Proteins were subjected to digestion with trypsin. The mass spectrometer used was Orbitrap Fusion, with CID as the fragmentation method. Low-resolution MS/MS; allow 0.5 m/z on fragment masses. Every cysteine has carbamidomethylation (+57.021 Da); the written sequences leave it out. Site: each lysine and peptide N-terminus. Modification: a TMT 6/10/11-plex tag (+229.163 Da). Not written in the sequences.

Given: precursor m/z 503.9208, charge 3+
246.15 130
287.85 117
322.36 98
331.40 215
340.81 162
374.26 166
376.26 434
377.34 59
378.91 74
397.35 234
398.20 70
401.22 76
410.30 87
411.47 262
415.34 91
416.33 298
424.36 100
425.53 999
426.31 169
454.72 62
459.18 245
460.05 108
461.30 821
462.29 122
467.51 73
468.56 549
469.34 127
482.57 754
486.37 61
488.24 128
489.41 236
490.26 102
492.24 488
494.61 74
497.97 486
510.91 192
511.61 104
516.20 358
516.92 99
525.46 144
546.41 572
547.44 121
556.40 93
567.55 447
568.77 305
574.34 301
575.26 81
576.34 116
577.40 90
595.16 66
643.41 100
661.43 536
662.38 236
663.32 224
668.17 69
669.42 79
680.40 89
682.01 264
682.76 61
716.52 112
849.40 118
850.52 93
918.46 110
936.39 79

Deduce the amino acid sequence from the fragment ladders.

Precursor record: m/z 503.9208 | charge 3+ | neutral mass 1508.741 Da.

Beginning at water plus a proton (19.018), read the y ions from the C-terminus:
y2 246.15: +227.13 = possibly A + R, or L/I + N, or Q + V
y3 374.26: +128.11 = Q
y4 461.30: +87.04 = S
y5 574.34: +113.04 = L/I
y6 661.43: +87.09 = S
Subtract the last y ion from the whole peptide (MH+): 848.32 = a gap (residues unknown)

b ladder as read from the N-terminus, with a proton (1.007) as the base:
b1 416.33: +415.32 = W with the terminal +229.16
b2 576.34: +160.01 = C(+57.02)
b4 849.40: +273.06 = possibly C(+57.02) + L/I, or S + W
b5 936.39: +86.99 = S

That gives WC<gap 273.06>SLSQ<gap 227.13>; these steps do not settle the rest. L = Leu or Ile.

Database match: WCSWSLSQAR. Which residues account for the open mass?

273.06: SW, 273.111 by calculation
227.13: AR, 227.138 by calculation
Its calculated mass is 1508.740 Da, and the precursor gives 1508.741.

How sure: very high
Annotated peaks: y2 = 246.15, y5^2+ = 287.85, y6^2+ = 331.40, y3 = 374.26, b1 = 416.33, y7^2+ = 424.36, y4 = 461.30, y4 13C = 462.29, b5^2+ = 468.56, parent-H2O^3+ = 497.97, b6^2+ = 525.46, y5-H2O = 556.40, y5 = 574.34, y5 13C = 575.26, b2 = 576.34, y6-H2O = 643.41, y6 = 661.43, y6 13C = 662.38, b4 = 849.40, b5-H2O = 918.46, b5 = 936.39